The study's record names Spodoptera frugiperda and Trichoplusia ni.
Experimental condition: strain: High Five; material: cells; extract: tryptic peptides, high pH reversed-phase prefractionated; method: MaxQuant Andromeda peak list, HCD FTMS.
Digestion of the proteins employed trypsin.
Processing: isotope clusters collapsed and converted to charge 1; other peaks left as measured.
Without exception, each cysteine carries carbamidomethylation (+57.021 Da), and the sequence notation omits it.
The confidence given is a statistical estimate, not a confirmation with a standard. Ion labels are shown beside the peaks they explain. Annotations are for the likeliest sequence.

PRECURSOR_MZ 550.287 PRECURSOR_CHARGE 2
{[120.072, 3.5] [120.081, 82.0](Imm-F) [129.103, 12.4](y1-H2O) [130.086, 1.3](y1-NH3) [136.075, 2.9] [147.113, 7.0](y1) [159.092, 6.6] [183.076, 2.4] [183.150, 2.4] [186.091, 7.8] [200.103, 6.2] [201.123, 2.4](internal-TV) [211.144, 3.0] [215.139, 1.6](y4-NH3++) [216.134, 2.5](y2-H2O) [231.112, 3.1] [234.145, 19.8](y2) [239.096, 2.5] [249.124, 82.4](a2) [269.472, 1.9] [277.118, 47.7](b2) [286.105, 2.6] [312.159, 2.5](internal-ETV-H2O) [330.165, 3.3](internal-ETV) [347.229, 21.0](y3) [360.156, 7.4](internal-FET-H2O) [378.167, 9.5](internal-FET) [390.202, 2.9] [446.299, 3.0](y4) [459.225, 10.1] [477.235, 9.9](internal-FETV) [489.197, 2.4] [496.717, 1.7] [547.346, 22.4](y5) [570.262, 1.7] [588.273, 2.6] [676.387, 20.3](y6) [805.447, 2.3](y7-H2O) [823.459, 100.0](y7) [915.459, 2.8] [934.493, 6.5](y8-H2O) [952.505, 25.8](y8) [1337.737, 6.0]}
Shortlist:
  FEFETVISK (prob. 99%)
Monoisotopic mass: 1098.5597 Da; Backbone bonds with an ion: 8 of 8; Protein: Apoptosis-inducing factor 3-like isoform X1 (LOC113503050, A0A7E5WIY0)